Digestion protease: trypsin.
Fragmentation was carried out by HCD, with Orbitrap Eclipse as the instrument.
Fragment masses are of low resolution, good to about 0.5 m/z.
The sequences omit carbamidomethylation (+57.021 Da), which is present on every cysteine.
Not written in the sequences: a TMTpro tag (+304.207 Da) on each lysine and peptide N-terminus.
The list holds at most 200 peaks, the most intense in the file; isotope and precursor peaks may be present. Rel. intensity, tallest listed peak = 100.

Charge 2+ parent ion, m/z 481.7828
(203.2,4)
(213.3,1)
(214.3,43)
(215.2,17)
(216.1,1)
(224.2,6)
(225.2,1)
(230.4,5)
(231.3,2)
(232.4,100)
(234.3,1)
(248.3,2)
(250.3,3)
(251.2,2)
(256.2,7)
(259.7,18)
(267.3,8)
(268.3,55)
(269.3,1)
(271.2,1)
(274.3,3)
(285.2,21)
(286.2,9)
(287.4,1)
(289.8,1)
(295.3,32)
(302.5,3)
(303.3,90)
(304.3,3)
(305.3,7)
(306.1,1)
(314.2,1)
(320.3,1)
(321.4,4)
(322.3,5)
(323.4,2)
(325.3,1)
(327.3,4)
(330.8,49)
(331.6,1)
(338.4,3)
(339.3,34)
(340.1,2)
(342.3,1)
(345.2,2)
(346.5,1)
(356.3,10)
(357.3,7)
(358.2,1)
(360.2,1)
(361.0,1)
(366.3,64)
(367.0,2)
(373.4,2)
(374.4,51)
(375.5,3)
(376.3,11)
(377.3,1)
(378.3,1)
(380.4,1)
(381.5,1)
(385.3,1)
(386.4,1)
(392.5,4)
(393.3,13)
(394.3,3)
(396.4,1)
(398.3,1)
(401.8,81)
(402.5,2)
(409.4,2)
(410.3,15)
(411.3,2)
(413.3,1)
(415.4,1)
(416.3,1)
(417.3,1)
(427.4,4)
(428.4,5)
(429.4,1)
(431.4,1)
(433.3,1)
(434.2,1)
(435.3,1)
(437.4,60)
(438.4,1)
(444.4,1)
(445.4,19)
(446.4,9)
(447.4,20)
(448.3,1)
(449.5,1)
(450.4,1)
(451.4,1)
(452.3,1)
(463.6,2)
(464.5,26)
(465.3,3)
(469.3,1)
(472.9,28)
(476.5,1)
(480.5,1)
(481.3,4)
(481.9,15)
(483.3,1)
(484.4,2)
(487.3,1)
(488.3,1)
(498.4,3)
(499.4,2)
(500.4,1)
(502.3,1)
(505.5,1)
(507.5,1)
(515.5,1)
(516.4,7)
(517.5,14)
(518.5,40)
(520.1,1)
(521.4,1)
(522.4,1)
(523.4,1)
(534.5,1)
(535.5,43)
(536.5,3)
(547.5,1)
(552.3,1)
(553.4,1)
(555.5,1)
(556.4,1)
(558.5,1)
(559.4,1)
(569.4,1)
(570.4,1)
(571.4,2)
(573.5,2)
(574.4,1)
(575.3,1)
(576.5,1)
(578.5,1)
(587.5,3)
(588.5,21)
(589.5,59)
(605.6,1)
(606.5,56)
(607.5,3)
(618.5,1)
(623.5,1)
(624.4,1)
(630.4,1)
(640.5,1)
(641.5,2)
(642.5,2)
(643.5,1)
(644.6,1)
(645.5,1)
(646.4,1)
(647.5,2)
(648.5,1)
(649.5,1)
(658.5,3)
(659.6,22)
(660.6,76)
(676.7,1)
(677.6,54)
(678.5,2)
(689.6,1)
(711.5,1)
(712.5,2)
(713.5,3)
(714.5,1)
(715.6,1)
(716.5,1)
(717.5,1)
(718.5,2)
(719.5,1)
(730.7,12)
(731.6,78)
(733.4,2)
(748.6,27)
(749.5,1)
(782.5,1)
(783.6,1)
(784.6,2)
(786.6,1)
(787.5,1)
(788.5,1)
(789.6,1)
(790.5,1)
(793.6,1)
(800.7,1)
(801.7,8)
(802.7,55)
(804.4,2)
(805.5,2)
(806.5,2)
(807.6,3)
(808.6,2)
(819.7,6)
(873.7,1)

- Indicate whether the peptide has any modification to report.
  No modifications to list.

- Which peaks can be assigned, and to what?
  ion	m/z
y3 +AAA	232.4
y4 +A	303.3
y5 +A	374.4
y6 +A	445.4
y7 +A	516.4
y8 +A	587.5
b1 +A	376.3
b2 +A	447.4
b3 +A	518.5
b4 +A	589.5
b5 +A	660.6
b6 +A	731.6
b7 +A	802.7
y3-H2O	214.3
y5-H2O	356.3
y6-H2O	427.4
b5-H2O	642.5
b6-H2O	713.5
p-H2O^2	472.9
y5 M+1	375.5
b1 M+1	377.3
b2 M+1	448.3
b5-H2O M+1	643.5
b6-H2O M+1	714.5

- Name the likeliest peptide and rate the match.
  AAAAAAAAA
Confidence in the match: high, 99%